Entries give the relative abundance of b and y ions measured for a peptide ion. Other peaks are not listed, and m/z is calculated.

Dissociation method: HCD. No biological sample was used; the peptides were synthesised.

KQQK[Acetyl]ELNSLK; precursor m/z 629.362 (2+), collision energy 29
(147.113 100) (y1);(257.161 15) (b2)
(260.197 29) (y2);(565.314 16) (y9^2+)
(703.398 24) (y6);(873.504 23) (y7)
(998.527 27) (b8);(1001.563 56) (y8)
(1111.611 19) (b9);(1129.621 32) (y9)

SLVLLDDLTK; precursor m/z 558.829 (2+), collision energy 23
(147.113 3) (y1);(201.123 80) (b2)
(248.160 3) (y2);(300.192 63) (b3)
(361.245 2) (y3);(409.237 1) (y7^2+)
(413.276 19) (b4);(458.771 38) (y8^2+)
(476.271 3) (y4);(515.313 2) (y9^2+)
(526.360 6) (b5);(591.298 28) (y5)
(704.383 68) (y6);(817.467 100) (y7)
(916.535 78) (y8)

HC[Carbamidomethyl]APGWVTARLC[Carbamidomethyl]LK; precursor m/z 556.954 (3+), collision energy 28
(147.113 25) (y1);(298.097 50) (b2)
(369.134 12) (b3);(650.863 88) (y11^2+)
(686.382 100) (y12^2+);(705.332 25) (b12^2+)
(709.287 25) (b6);(761.874 25) (b13^2+)
(766.397 100) (y13^2+);(861.497 38) (y7)

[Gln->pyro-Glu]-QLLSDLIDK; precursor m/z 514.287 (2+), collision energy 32
(147.113 34) (y1);(225.123 11) (b2)
(262.140 91) (y2);(338.207 30) (b3)
(375.224 33) (y3);(488.308 30) (y4)
(540.266 12) (b5);(603.335 36) (y5)
(690.367 100) (y6);(803.451 16) (y7)

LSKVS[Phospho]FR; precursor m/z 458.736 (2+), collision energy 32
(175.119 71) (y1);(201.123 51) (b2)
(322.187 100) (y2);(329.218 12) (b3)
(358.678 37) (y5^2+);(402.194 76) (y6^2+)
(489.186 34) (y3);(588.254 17) (y4)
(716.349 31) (y5);(803.381 53) (y6)

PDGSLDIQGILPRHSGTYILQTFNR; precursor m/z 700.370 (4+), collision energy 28
(175.119 7) (y1);(213.087 14) (b2)
(270.108 4) (b3);(289.162 5) (y2)
(333.172 3) (y5^2+);(357.140 5) (b4)
(389.714 5) (y6^2+);(436.230 18) (y3)
(446.256 2) (y7^2+);(470.225 3) (b5)
(529.614 2) (b15^3+);(537.278 57) (y4)
(548.622 4) (b16^3+);(582.304 10) (b17^3+)
(585.251 31) (b6);(636.659 30) (b18^3+)
(650.338 2) (y11^2+);(665.337 100) (y5)
(674.353 23) (b19^3+);(698.336 7) (b7)
(712.048 5) (b20^3+);(750.402 5) (b14^2+)
(754.734 4) (b21^3+);(778.421 70) (y6)
(788.417 2) (b22^3+);(793.918 2) (b15^2+)
(822.429 3) (b16^2+);(826.394 5) (b8)
(837.439 7) (b23^3+);(845.445 28) (y14^2+)
(862.798 2) (y23^3+);(872.952 16) (b17^2+)
(875.454 2) (b24^3+);(883.416 10) (b9)
(891.505 19) (y7);(901.140 3) (y24^3+)
(901.987 14) (y15^2+);(954.484 35) (b18^2+)
(958.529 5) (y16^2+);(987.039 33) (y17^2+)
(996.500 6) (b10);(1011.026 20) (b19^2+)
(1051.069 10) (y18^2+);(1054.568 6) (y8)
(1067.568 8) (b20^2+);(1109.584 2) (b11)
(1155.616 3) (y9);(1165.124 2) (y20^2+)

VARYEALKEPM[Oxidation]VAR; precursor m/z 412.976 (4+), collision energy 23
(171.113 1) (b2);(246.156 2) (y2)
(295.160 5) (y5^2+);(310.164 3) (b5^2+)
(345.224 4) (y3);(345.682 1) (b6^2+)
(386.549 2) (b10^3+);(423.729 7) (y7^2+)
(480.271 7) (y8^2+);(490.277 1) (b4)
(492.260 1) (y4);(493.598 14) (y12^3+)
(515.789 10) (y9^2+);(517.277 100) (y13^3+)
(530.793 2) (b9^2+);(579.319 2) (b10^2+)
(589.313 6) (y5);(619.320 2) (b5)
(690.357 2) (b6);(718.355 2) (y6)

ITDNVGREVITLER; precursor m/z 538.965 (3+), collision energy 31
(175.119 5) (y1);(215.139 8) (b2)
(417.246 2) (y3);(443.225 2) (b8^2+)
(518.293 9) (y4);(536.809 14) (y9^2+)
(586.343 5) (y10^2+);(631.377 7) (y5)
(643.365 22) (y11^2+);(700.878 72) (y12^2+)
(730.446 1) (y6);(751.402 100) (y13^2+)
(756.400 7) (b7);(859.488 1) (y7)
(885.442 3) (b8);(984.511 3) (b9)

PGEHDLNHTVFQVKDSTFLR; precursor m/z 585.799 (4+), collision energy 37
(155.081 15) (b2);(175.119 30) (y1)
(268.609 4) (b5^2+);(284.124 16) (b3)
(288.203 7) (y2);(325.151 5) (b6^2+)
(421.183 7) (b4);(433.740 8) (y7^2+)
(435.271 10) (y3);(450.702 15) (b8^2+)
(501.225 24) (b9^2+);(536.210 19) (b5)
(536.319 13) (y4);(550.760 18) (b10^2+)
(602.292 4) (b16^3+);(620.838 12) (y10^2+)
(623.351 61) (y5);(624.294 11) (b11^2+)
(649.294 9) (b6);(670.372 6) (y11^2+)
(686.357 5) (y17^3+);(688.323 7) (b12^2+)
(720.896 9) (y12^2+);(738.378 100) (y6)
(748.378 4) (y19^3+);(763.337 17) (b7)
(866.473 50) (y7);(900.396 4) (b8)
(960.502 5) (y16^2+);(965.541 24) (y8)
(1093.600 11) (y9);(1240.668 11) (y10)

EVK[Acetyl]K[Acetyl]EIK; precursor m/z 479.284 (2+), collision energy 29
(147.113 77) (y1);(260.197 85) (y2)
(389.239 8) (y3);(399.224 4) (b3)
(559.345 100) (y4);(569.329 31) (b4)
(698.372 63) (b5);(811.456 16) (b6)

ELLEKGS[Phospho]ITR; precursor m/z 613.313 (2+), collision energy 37
(175.119 29) (y1);(243.134 100) (b2)
(276.167 16) (y2);(356.218 12) (b3)
(371.186 6) (y6^2+);(389.251 16) (y3)
(435.708 4) (y7^2+);(485.261 2) (b4)
(492.250 7) (y8^2+);(613.356 40) (b5)
(741.365 7) (y6);(870.408 7) (y7)
(983.492 16) (y8);(1096.576 7) (y9)